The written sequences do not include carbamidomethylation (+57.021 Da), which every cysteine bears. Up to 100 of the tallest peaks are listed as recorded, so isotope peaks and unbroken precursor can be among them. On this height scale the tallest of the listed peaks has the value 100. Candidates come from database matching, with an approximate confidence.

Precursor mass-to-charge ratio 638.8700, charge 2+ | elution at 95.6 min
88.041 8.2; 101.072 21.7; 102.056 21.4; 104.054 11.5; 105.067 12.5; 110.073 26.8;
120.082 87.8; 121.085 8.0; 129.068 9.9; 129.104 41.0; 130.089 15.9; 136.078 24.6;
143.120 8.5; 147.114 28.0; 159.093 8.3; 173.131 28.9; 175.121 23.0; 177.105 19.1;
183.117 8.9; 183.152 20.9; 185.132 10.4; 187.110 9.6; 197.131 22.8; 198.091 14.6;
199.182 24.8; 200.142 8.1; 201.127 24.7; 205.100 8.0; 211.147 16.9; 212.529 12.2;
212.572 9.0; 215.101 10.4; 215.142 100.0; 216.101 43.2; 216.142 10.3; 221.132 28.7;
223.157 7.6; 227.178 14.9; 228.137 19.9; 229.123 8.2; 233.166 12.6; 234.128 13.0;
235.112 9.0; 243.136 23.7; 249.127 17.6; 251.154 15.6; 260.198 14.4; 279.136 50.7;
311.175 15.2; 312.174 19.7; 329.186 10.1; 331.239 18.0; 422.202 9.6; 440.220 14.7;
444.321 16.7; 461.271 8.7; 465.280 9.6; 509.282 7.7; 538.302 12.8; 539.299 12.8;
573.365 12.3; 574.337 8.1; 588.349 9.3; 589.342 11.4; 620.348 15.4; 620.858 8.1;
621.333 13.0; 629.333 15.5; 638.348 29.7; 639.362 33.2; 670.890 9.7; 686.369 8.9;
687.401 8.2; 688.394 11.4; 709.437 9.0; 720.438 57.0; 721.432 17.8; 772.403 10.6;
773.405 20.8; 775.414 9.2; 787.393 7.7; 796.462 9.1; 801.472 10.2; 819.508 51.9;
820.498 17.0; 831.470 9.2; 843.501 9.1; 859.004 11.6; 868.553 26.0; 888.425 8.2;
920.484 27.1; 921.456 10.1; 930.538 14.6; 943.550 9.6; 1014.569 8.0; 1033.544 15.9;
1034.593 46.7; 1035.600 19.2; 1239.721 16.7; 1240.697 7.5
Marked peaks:
immonium Q	101.072
a1+	102.056
immonium F	120.082
immonium F M+1	121.085
y1-H2O+	129.104
y1-NH3+	130.089
y1+	147.114
a2+	215.142
b2+	243.136
y2+	260.198
int ISQ-H2O	311.175
int ISQ	329.186
y3+	331.239
b4-H2O+	440.220
y4+	444.321
y8-H2O++	465.280
y9-NH3++	509.282
y5+	573.365
y10++	574.337
y6+	720.438
y7+	819.508
y8-NH3+	930.538
y9+	1034.593
y9+ M+1	1035.600
Leading candidate: EISQVFEIALK
Match confidence: 99%
Alternative assignments: none
Molecular formula: C59H97N13O18
Precursor mass error: +14.1 ppm
Bond coverage: 9 of 10
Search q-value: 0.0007
Organism: Homo sapiens
Observed mass: 1275.725 Da
Order taken from the database: S3-Q4

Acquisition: Sample from Homo sapiens. Sample details: strain: HK-2; material: cells. Proteolysis: trypsin. Fragmentation: HCD; instrument: Q Exactive.